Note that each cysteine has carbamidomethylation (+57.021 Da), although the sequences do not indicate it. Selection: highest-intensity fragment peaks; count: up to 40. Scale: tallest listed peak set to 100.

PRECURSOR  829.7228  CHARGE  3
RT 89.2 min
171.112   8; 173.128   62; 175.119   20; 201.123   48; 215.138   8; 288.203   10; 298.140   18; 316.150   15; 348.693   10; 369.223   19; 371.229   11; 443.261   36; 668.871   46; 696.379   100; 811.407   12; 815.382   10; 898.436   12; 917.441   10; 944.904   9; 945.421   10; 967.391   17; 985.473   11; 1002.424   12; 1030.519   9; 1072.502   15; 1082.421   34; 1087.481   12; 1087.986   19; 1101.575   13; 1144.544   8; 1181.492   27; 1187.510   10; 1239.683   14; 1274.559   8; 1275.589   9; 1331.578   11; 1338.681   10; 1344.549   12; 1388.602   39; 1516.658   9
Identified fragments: {"internal-LG": 171.112, "a2": 173.128, "y1": 175.119, "b2": 201.123, "internal-LDS-H2O": 298.140, "internal-LDS": 316.150, "y6^2": 348.693, "b4": 371.229, "y6": 696.379, "y7": 811.407, "y16^2": 815.382, "y8": 898.436, "y9": 985.473, "y20^2": 1002.424, "y10": 1072.502, "y22^2": 1087.481, "y22^2 isotope": 1087.986, "y12": 1274.559, "y13": 1331.578, "y14": 1388.602, "y15": 1516.658}
Candidates, best first: {"SLLGLDSGDLQGGSDSSSDPSTHVR": 0.99}
Modifications: none
Molecular formula: C100H163N31O43
Calculated mass: 2486.1521 Da
Error: -2.2 ppm
Intensity explained: 60%
Cleavages seen: 15 of 24
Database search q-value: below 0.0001

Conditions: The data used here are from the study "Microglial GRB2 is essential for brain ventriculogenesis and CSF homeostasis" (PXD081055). Sample source (organism): Mus musculus. Whole brain lysed in RIPA, reduced, alkylated, chloroform/methanol precipitated, LysC/trypsin digested, C18 desalted; nanoLC (nanoACQUITY C18, 180 min gradient) on Q Exactive Plus, data-dependent top-20 HCD, label-free quantification. Experimental condition: material: whole brain; genotype: microglia-specific Grb2 knockout (Cx3cr1-Cre Grb2 fl/fl); health: hydrocephalus. Enzyme used for proteolysis: trypsin. Run on Q Exactive Plus, fragmented with HCD.